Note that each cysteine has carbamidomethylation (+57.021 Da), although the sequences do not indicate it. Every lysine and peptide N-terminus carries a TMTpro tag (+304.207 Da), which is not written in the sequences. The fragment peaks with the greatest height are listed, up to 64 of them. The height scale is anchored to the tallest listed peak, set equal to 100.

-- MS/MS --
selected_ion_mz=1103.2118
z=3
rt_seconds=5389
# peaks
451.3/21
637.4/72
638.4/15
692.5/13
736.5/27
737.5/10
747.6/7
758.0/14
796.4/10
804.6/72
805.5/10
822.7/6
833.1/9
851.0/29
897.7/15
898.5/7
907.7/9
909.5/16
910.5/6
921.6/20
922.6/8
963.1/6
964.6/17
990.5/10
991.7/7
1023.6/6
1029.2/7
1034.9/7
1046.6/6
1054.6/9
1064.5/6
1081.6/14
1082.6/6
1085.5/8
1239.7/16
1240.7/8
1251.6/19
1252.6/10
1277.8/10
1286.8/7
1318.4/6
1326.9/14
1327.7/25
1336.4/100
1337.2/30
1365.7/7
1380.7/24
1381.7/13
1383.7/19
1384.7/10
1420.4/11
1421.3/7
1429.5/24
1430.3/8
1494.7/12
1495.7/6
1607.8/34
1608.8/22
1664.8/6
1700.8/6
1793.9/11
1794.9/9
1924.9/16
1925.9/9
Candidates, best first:
1. YQAEINDLENLGEMGSGTCGQVWK 99%
Modifications: only the fixed ones; Elemental formula: C130[13C]14H225N33[15N]4O47S2; Calculated monoisotopic mass: 3306.6146 Da; Error: -0.3 ppm; Explained intensity: 86%; Bond coverage: 17 of 23; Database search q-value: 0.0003; Protein match: Dual specificity mitogen-activated protein kinase kinase 7 (MAP2K7, O14733); Location: 113-136
Annotated peaks: 451.3 (y1); 637.4 (y2); 638.4 (y2 isotope); 692.5 (y10 2+); 736.5 (y3); 737.5 (y3 isotope); 758.0 (y11 2+); 796.4 (b4); 804.6 (b11 2+); 822.7 (y12 2+); 833.1 (b12 2+); 851.0 (y13 2+); 897.7 (b13 2+); 907.7 (y14 2+); 909.5 (b5); 910.5 (b5 isotope); 921.6 (y5); 922.6 (y5 isotope); 963.1 (b14 2+); 964.6 (y15 2+); 1023.6 (b6); 1029.2 (y16 2+); 1034.9 (b16 2+); 1054.6 (b17-H2O 2+); 1064.5 (y6-NH3); 1081.6 (y6); 1082.6 (y6 isotope); 1085.5 (y17 2+); 1239.7 (y8); 1240.7 (y8 isotope); 1251.6 (b8); 1252.6 (b8 isotope); 1277.8 (b21-H2O 2+); 1286.8 (b21 2+); 1336.4 (b22 2+); 1365.7 (y10-H2O); 1380.7 (b9); 1381.7 (b9 isotope); 1383.7 (y10); 1384.7 (y10 isotope); 1420.4 (b23-H2O 2+ or y23 2+); 1429.5 (b23 2+); 1494.7 (b10); 1495.7 (b10 isotope); 1607.8 (b11); 1608.8 (b11 isotope); 1664.8 (b12); 1700.8 (y13); 1793.9 (b13); 1794.9 (b13 isotope); 1924.9 (b14); 1925.9 (b14 isotope)

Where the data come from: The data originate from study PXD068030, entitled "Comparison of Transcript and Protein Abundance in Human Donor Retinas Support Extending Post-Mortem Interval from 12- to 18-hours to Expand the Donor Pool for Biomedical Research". This one is from Homo sapiens. Sample details: material: retina (macular punch inferior to fovea); mixed in multiplex: post-mortem interval 12 h and 18 h, 7 donors; fraction: high pH fraction 26% acetonitrile. The peptides result from digestion with trypsin. Acquired on Orbitrap Eclipse with CID. Fragments were measured at unit resolution, so match them within 0.5 m/z.